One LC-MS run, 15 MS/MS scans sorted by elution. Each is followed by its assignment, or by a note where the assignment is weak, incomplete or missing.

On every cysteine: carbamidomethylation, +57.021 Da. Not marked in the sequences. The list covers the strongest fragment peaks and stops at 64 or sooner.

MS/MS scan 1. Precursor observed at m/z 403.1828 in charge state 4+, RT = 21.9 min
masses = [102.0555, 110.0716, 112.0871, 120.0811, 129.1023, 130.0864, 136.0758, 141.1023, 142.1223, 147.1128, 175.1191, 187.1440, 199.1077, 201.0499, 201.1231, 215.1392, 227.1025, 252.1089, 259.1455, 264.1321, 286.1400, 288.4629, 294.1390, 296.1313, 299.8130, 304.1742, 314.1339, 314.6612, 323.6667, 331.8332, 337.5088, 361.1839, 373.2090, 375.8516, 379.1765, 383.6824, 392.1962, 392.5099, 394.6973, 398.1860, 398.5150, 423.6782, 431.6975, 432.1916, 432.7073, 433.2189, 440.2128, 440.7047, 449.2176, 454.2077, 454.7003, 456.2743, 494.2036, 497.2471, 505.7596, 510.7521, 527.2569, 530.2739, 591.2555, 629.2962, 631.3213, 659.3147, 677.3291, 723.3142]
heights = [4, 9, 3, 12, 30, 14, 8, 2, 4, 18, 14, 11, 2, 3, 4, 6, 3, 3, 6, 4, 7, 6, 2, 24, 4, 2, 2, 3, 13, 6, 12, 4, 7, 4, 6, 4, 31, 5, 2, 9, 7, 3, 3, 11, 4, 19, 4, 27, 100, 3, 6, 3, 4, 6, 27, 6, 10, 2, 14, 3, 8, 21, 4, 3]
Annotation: none
Best match: unassigned

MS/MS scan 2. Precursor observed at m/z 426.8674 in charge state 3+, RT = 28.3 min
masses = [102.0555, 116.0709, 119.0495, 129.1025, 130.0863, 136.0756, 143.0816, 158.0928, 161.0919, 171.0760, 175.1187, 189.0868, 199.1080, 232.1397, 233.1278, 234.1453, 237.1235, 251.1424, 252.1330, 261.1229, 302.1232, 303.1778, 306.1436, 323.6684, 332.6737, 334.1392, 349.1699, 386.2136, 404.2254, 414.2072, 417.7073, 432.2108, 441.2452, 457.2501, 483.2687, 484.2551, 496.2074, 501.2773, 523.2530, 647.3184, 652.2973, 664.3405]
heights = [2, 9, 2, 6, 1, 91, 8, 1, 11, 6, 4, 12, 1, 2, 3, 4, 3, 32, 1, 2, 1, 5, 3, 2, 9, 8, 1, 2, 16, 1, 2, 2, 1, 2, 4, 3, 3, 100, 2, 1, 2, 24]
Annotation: none
Best match: unassigned

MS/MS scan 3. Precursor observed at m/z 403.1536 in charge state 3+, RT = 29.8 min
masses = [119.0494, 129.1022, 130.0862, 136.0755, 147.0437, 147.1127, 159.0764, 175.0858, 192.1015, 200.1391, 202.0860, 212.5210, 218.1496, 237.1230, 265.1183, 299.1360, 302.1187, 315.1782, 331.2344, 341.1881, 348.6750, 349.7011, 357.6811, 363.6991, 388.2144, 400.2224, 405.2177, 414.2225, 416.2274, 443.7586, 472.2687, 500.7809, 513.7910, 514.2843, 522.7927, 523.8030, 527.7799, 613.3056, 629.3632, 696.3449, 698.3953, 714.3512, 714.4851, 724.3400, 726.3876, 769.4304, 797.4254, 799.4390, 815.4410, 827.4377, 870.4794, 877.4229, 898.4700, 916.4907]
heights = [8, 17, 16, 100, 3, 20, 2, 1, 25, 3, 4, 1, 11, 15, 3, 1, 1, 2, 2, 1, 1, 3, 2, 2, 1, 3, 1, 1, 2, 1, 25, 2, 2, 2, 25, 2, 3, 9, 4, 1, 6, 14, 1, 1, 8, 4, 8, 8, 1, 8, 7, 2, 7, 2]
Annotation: none
Best match: none found

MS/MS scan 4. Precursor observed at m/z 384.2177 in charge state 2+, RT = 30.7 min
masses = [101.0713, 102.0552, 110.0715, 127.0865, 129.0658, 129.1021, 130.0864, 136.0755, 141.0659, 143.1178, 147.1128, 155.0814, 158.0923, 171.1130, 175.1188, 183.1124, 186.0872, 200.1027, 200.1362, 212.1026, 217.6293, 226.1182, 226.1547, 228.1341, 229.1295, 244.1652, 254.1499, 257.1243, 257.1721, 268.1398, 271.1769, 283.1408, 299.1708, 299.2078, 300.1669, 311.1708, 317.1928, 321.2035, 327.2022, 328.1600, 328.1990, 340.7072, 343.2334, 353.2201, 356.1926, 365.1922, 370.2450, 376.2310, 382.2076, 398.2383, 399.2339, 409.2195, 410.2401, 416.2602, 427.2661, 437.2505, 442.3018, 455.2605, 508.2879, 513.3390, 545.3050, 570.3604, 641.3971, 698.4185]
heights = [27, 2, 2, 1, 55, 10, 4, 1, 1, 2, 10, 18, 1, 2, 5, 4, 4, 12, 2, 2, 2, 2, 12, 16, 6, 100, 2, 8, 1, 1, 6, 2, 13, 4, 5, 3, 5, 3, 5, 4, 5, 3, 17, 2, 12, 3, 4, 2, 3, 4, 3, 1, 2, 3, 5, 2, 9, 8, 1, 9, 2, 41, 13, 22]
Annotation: none
Best match: not identified

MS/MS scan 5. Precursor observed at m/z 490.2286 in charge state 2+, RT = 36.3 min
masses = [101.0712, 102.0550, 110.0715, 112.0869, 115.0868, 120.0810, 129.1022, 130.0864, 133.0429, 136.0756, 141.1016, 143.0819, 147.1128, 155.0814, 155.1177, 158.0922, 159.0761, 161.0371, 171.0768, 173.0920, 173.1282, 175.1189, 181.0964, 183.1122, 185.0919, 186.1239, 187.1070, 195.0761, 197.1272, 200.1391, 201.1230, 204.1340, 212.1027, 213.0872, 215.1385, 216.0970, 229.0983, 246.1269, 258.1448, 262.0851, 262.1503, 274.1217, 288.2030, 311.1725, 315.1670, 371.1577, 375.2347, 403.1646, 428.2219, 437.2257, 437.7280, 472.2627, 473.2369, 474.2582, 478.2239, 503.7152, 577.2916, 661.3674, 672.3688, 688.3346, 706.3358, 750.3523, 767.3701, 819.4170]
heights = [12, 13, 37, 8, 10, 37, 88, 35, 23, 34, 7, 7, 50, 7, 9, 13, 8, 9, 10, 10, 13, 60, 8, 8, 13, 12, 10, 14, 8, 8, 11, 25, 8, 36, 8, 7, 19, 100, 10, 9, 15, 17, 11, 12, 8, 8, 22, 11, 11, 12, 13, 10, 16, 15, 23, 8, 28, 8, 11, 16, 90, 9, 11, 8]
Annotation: Imm-E (102.0550) | Imm-R-NH3 (112.0869) | a1 (133.0429) | y1-NH3 (158.0922) | y1 (175.1189) | a2 (246.1269) | y2 (262.1503) | b2 (274.1217) | y6 (706.3358) | y7 (819.4170)
Best match: CIDEISSR
Certainty: unlikely, 35%
Other contenders: CIEDISSR [unlikely, 10%]; anything else [possible, 55%]
Two adjacent residues could be the other way round.

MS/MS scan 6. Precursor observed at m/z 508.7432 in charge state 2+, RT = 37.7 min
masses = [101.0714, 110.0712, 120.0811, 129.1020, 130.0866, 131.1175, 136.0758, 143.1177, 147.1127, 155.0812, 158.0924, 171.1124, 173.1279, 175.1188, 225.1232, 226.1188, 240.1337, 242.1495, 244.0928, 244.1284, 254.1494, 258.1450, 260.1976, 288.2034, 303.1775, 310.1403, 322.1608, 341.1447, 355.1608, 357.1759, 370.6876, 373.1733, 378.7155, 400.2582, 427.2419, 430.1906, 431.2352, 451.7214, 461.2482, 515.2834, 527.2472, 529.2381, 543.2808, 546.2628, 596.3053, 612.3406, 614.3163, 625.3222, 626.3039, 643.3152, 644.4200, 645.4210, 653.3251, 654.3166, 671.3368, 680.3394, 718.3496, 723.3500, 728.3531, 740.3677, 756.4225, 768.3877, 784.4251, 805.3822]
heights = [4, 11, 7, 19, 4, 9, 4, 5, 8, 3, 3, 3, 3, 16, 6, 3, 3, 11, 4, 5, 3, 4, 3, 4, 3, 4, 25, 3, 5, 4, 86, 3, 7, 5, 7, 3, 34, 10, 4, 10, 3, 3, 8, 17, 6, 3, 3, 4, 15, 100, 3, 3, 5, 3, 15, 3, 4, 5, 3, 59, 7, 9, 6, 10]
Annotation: Imm-Q (101.0714) | y1-H2O (129.1020) | y1-NH3 (130.0866) | y1 (147.1127) | y2-NH3 (258.1450) | y7++ (451.7214) | y3 (461.2482) | y5 (718.3496) | y6 (805.3822)
Best match: GGPSEQWQK
Certainty: probable, 90%
Chemical formula: C44H65N13O15 | Calculated mass: 1015.4723 Da | Matched intensity: 10%

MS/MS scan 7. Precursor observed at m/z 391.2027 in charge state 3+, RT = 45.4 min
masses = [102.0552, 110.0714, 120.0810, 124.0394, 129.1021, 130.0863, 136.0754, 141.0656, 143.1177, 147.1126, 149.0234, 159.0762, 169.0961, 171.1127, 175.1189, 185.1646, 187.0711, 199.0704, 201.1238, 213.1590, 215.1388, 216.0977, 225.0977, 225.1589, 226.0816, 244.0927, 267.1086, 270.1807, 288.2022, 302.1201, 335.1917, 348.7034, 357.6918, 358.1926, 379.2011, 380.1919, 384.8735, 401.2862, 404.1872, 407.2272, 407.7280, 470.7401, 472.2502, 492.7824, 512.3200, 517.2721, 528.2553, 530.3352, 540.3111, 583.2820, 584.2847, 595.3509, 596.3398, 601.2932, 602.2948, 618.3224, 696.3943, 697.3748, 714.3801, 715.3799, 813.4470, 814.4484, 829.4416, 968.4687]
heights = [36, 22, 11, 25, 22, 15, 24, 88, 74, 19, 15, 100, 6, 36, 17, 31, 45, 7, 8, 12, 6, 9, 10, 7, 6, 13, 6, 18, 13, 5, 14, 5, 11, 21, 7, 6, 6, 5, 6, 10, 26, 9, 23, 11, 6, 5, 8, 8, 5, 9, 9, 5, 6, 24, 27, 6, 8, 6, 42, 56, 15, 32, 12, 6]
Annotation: none
Best match: not identified
Seems to contain ions of: GEGLVLEHSTK, 3+, precursor 390.54. Ions: y1 (147.1126) | b2 (187.0711) | b3 (244.0927) | y3 (335.1917) | y4 (472.2502) | y5 (601.2932) | y6 (714.3801) | y7 (813.4470)

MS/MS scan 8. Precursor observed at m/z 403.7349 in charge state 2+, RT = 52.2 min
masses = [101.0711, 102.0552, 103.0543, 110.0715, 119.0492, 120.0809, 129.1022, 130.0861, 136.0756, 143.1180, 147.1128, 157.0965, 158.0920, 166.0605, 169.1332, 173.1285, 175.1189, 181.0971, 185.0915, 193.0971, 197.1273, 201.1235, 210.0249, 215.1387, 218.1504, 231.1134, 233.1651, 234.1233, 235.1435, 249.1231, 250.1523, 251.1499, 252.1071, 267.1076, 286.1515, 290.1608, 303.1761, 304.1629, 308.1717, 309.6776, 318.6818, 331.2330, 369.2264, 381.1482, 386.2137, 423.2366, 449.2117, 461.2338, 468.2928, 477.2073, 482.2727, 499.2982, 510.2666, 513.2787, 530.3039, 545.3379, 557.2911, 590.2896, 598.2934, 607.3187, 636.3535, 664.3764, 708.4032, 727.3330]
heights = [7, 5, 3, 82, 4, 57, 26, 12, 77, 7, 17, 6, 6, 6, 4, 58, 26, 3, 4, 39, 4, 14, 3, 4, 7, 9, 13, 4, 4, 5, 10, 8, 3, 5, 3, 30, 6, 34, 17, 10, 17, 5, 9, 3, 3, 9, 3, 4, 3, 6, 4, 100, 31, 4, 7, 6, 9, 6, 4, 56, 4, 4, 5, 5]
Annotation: Imm-H (110.0715) | y1-NH3 (158.0920) | y1 (175.1189) | y5++ (250.1523) | b2 (251.1499) | b3-H2O (290.1608) | b3 (308.1717) | y4 (386.2137) | y5-NH3 (482.2727) | y5 (499.2982)
Best match: LHGLGGPR
Certainty: unlikely, 30%
Other contenders: anything else [likely, 70%]

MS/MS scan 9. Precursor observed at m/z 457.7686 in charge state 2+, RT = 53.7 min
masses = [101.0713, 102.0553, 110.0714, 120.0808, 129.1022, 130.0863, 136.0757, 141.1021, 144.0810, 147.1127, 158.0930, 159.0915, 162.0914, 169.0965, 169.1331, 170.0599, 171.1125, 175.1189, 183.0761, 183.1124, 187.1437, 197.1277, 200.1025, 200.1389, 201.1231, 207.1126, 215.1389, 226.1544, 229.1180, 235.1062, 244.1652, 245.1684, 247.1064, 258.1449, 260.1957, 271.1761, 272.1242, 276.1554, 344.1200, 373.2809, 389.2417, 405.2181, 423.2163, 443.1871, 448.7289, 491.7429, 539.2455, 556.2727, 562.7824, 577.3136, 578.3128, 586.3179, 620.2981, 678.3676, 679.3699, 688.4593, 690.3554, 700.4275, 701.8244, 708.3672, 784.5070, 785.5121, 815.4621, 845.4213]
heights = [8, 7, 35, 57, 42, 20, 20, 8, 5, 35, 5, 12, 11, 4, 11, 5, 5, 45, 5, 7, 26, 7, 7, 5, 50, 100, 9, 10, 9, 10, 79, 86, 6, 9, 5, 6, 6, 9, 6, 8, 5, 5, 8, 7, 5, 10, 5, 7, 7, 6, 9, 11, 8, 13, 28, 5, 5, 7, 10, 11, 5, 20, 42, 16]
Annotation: none
Best match: unknown

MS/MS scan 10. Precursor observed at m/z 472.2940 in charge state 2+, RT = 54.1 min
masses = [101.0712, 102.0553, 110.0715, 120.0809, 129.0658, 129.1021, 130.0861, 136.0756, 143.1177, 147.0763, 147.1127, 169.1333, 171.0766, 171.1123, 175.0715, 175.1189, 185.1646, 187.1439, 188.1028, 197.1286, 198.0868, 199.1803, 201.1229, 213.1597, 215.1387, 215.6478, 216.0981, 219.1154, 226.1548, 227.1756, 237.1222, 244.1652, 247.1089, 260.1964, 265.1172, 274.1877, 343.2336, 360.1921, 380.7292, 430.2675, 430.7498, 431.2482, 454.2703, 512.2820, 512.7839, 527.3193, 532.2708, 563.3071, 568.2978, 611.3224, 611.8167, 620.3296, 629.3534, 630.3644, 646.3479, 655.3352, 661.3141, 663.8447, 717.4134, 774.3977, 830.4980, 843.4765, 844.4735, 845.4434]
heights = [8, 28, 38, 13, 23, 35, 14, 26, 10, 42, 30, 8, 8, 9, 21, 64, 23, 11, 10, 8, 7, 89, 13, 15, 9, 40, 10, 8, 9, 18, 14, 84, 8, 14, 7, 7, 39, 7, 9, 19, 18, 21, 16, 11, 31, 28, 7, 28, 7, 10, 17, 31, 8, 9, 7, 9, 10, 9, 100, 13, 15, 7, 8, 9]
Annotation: y1-H2O (129.1021) | y1-NH3 (130.0861) | y1 (147.1127) | a2 (199.1803) | b2 (227.1756) | y3 (343.2336) | y4 (430.2675) | y7 (717.4134) | y8 (830.4980)
Best match: IISTVSPVK
Certainty: likely, 80%
Other contenders: anything else [unlikely, 20%]

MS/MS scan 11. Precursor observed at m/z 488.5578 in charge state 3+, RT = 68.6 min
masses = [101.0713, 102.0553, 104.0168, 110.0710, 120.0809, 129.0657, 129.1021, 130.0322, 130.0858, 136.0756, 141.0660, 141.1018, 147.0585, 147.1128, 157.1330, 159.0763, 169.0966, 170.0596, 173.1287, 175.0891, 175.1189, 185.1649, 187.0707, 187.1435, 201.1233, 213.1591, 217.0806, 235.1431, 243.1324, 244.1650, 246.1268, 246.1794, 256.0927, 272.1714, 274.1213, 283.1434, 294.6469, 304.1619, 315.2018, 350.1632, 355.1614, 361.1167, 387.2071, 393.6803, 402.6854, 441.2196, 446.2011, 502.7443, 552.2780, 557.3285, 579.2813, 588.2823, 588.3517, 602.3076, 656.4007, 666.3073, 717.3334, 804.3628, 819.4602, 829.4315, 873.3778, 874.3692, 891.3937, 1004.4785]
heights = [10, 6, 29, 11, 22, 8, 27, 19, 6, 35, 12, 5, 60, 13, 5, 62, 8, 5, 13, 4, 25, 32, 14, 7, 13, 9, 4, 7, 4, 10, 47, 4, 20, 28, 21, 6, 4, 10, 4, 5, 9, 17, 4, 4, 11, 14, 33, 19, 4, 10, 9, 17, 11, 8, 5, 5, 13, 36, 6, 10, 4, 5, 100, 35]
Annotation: none
Best match: not identified

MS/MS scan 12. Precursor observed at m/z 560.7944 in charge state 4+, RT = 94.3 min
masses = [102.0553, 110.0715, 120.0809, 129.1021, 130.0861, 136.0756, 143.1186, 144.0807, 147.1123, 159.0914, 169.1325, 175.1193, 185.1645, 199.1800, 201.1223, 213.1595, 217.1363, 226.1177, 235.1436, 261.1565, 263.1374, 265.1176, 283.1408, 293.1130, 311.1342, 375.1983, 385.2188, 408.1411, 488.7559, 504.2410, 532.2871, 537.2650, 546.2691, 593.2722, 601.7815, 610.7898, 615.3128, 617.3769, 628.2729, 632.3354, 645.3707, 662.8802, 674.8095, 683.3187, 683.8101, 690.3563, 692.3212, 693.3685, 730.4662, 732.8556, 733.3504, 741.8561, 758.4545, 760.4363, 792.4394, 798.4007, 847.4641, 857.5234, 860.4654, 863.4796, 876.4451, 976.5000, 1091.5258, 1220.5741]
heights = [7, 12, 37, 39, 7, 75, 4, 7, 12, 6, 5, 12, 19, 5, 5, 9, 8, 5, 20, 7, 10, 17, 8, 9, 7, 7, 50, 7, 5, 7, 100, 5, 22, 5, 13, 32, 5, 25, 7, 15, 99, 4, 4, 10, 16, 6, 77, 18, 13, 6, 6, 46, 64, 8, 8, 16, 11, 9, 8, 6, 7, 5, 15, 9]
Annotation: none
Best match: no reliable match

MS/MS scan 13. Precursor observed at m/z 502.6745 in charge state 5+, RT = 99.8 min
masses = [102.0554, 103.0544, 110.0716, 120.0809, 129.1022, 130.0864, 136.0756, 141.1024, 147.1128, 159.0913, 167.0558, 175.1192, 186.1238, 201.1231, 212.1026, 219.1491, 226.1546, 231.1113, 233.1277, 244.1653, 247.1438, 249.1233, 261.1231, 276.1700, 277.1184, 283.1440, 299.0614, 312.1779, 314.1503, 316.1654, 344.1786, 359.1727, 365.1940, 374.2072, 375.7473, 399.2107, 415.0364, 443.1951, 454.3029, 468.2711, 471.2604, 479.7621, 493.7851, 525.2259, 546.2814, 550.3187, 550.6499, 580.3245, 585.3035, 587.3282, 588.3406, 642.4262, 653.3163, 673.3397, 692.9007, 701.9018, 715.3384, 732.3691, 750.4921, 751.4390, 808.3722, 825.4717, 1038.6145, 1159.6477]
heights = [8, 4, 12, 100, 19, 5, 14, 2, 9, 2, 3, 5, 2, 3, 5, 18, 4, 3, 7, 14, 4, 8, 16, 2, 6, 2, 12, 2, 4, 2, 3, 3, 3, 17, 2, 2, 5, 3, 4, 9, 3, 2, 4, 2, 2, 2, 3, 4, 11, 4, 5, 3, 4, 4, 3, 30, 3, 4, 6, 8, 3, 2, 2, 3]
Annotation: none
Best match: unidentified

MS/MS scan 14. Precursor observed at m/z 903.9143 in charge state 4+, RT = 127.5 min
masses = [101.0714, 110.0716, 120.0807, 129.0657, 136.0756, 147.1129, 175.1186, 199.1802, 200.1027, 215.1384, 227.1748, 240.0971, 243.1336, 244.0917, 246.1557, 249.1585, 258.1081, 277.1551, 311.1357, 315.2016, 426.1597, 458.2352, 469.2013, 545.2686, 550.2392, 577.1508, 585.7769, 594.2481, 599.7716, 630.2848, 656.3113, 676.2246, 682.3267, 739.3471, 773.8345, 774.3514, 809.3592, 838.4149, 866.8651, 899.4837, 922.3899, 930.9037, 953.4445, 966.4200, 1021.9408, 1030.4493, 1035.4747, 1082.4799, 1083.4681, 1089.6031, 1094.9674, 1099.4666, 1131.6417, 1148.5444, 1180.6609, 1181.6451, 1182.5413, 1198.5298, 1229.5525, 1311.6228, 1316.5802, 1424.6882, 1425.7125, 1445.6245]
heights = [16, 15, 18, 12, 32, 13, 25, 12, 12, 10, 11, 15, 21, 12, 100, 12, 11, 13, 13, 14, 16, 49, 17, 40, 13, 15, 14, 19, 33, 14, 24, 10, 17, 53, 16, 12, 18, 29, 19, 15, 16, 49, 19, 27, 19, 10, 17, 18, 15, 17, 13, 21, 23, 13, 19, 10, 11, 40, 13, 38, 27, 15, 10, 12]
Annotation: none
Best match: unknown

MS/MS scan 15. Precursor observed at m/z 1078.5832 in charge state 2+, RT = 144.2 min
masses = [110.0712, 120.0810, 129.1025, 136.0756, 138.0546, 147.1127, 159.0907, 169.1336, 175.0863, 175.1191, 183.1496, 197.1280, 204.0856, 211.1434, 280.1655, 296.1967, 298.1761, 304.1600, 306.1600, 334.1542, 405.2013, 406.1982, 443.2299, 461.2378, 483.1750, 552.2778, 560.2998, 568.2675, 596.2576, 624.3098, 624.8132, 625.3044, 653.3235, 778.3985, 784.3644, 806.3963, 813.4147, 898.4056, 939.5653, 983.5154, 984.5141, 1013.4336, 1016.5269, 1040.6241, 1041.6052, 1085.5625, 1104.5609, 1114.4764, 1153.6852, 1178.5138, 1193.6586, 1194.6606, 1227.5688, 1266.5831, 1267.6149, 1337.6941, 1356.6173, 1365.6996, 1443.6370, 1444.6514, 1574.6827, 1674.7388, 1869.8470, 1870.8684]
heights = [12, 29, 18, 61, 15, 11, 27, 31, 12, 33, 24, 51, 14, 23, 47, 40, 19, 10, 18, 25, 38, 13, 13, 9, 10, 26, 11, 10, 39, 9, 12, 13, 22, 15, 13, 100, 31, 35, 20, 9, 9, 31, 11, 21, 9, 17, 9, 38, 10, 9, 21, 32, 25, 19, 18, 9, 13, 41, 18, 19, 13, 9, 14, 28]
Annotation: Imm-F (120.0810) | y1-H2O (129.1025) | Imm-Y (136.0756) | y1 (147.1127) | Imm-W (159.0907) | a2 (306.1600) | b2 (334.1542) | y7 (813.4147) | y9 (983.5154) | y9 isotope (984.5141) | y11 (1193.6586)
Best match: WFAIFANLPIGLPYATSFK
Certainty: possible, 45%
Other contenders: anything else [possible, 55%]
Likely also present: HCGQLPIPLSYVPVVMSELTDNMTFTER, 3+, precursor 1078.86. Ions: y1 (175.1191) | y2 (304.1600) | b4 (483.1750) | y4 (552.2778) | b5 (596.2576) | y5 (653.3235) | y6 (784.3644) | b7 (806.3963) | y7 (898.4056) | y8 (1013.4336) | b9 (1016.5269) | y9 (1114.4764) | y10 (1227.5688) | y11 (1356.6173) | b12 (1365.6996) | y12 (1443.6370) | y13 (1574.6827)

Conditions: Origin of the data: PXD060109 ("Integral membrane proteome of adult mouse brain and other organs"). The sample derives from Mus musculus. Proteolysis was carried out with trypsin.